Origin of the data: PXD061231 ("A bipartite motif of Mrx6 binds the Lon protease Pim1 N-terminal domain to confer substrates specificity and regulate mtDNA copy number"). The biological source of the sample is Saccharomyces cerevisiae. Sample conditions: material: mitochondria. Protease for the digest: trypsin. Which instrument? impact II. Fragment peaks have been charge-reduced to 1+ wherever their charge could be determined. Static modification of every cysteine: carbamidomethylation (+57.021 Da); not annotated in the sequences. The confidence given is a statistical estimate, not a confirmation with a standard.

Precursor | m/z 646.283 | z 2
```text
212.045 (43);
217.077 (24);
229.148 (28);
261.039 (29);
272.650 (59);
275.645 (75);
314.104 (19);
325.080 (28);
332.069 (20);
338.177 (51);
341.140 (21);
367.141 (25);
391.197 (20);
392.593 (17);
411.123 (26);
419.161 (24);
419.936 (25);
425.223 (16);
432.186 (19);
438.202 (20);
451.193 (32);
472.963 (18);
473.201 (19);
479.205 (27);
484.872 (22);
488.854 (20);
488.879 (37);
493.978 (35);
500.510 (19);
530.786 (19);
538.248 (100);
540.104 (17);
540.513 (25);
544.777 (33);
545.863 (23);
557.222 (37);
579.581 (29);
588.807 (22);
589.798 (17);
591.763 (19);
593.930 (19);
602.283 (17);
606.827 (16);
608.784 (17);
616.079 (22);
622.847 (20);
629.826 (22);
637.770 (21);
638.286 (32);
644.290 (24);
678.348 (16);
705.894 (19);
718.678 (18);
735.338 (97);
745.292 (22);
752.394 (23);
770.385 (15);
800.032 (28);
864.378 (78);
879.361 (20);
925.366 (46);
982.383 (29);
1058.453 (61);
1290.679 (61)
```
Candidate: TDPNEPANDYR (confidence 99%)
Mods: none | Monoisotopic mass: 1290.5477 Da | Bonds covered: 5 of 10 | Taxon: Saccharomyces cerevisiae
Assignments:
```text
212.045 (43) unassigned;
217.077 (24) b2;
229.148 (28) unassigned;
261.039 (29) unassigned;
272.650 (59) unassigned;
275.645 (75) unassigned;
314.104 (19) unassigned;
325.080 (28) unassigned;
332.069 (20) unassigned;
338.177 (51) y2;
341.140 (21) unassigned;
367.141 (25) unassigned;
391.197 (20) unassigned;
392.593 (17) unassigned;
411.123 (26) unassigned;
419.161 (24) unassigned;
419.936 (25) unassigned;
425.223 (16) unassigned;
432.186 (19) unassigned;
438.202 (20) unassigned;
451.193 (32) unassigned;
472.963 (18) unassigned;
473.201 (19) unassigned;
479.205 (27) unassigned;
484.872 (22) unassigned;
488.854 (20) unassigned;
488.879 (37) unassigned;
493.978 (35) unassigned;
500.510 (19) unassigned;
530.786 (19) unassigned;
538.248 (100) y9++;
540.104 (17) unassigned;
540.513 (25) unassigned;
544.777 (33) unassigned;
545.863 (23) unassigned;
557.222 (37) b5;
579.581 (29) unassigned;
588.807 (22) unassigned;
589.798 (17) unassigned;
591.763 (19) unassigned;
593.930 (19) unassigned;
602.283 (17) unassigned;
606.827 (16) unassigned;
608.784 (17) unassigned;
616.079 (22) unassigned;
622.847 (20) unassigned;
629.826 (22) unassigned;
637.770 (21) parent-NH3++;
638.286 (32) y5;
644.290 (24) unassigned;
678.348 (16) unassigned;
705.894 (19) unassigned;
718.678 (18) unassigned;
735.338 (97) y6;
745.292 (22) unassigned;
752.394 (23) unassigned;
770.385 (15) unassigned;
800.032 (28) unassigned;
864.378 (78) y7;
879.361 (20) unassigned;
925.366 (46) unassigned;
982.383 (29) unassigned;
1058.453 (61) y9-NH3;
1290.679 (61) unassigned
```